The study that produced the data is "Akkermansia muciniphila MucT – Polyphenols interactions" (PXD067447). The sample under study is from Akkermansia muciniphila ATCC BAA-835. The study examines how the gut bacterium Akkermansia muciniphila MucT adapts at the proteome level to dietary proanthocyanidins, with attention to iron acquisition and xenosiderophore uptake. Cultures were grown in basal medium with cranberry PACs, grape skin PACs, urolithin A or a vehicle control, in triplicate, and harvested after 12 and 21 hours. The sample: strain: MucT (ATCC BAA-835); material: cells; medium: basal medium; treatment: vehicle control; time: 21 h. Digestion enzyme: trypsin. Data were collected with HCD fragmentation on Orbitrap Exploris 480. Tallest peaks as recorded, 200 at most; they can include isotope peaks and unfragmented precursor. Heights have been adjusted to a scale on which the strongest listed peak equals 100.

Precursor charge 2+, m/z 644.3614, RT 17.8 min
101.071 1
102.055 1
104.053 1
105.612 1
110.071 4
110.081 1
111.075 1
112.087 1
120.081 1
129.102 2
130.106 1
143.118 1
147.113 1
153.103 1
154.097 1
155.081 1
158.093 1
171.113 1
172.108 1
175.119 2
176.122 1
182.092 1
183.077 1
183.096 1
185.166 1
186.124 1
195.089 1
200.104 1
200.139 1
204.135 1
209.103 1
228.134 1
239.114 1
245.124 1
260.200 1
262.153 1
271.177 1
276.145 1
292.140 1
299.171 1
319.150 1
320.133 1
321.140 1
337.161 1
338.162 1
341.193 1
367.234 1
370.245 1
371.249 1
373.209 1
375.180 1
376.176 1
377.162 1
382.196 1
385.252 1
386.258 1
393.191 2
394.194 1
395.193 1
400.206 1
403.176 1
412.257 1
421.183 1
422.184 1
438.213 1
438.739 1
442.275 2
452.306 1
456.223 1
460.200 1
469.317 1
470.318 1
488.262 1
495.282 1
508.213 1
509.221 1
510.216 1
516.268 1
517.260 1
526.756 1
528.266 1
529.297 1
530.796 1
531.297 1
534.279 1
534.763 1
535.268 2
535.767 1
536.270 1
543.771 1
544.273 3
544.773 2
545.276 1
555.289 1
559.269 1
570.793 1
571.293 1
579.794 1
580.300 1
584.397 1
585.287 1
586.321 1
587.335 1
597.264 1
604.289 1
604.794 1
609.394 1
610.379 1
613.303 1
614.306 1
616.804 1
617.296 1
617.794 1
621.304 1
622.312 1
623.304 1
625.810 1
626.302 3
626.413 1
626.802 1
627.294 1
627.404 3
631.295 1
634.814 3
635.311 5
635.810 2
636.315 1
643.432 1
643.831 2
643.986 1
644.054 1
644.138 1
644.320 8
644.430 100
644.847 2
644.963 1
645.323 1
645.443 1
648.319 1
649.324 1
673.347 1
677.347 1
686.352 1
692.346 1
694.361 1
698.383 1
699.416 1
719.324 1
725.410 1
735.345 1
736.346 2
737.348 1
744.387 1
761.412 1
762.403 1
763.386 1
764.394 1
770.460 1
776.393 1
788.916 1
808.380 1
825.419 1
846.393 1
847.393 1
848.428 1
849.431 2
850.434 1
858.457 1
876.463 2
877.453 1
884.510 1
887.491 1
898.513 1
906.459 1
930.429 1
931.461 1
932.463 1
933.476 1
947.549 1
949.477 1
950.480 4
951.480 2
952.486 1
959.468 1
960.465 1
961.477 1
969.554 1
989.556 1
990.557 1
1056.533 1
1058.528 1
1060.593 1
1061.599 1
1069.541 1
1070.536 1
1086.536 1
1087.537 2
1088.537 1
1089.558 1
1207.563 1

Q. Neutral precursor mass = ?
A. Neutral mass: 1286.708 Da; formula: (m/z − 1.00728) × 2.

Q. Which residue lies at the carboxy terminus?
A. K, that is, lysine.

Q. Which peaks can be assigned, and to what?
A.
147.11  y1 +K
204.14  y2 +G
341.19  y3 +H
456.22  y4 +D
555.29  y5 +V
692.35  y6 +H
763.39  y7 +A
382.20  y7 2+
876.46  y8 +I
438.74  y8 2+
989.56  y9 +I
495.28  y9 2+
1060.59  y10 +A
530.80  y10 2+
587.34  y11 2+ +L
228.13  b2 +NL
299.17  b3 +A
412.26  b4 +I
129.10  y1-H2O
186.12  y2-H2O
438.21  y4-H2O
858.46  y8-H2O
534.28  b10-NH3 2+
200.14  a2
271.18  a3
110.07  immonium H
111.08  immonium H iso1
130.11  y1-H2O iso1
531.30  y10 2+ iso1
764.39  y7 iso1
990.56  y9 iso1
1061.60  y10 iso1

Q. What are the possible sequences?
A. NLAIIAHVDHGK
Assignment confidence: very high
Further peaks fit a co-eluting peptide: QAHTLNIDMSR, 2+, precursor 643.32. Ions: y1 175.12, b2 200.10, y2 262.15, b3 337.16, y3 393.19, y5 621.30, y6 735.35, y7 848.43, y8 949.48, y9 1086.54